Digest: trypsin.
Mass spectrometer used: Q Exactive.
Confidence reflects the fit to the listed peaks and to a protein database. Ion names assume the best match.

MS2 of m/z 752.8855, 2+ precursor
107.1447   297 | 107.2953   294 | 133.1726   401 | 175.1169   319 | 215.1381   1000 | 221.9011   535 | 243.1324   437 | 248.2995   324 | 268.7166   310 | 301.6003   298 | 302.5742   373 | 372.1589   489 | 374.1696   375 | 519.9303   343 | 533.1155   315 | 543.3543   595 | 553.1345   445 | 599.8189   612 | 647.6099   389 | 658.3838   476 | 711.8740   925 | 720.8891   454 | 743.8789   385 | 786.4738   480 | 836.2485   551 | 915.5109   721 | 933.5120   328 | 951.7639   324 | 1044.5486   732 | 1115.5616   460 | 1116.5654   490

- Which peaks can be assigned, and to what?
    175.1169 y1
  215.1381 a2
  243.1324 b2
  372.1589 b3-H2O
  543.3543 y5
  658.3838 y6
  743.8789 prec-H2O^2+
  786.4738 y7
  915.5109 y8
  1044.5486 y9

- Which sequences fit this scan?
  1. ELM(ox)AEEKDVVGLR	99%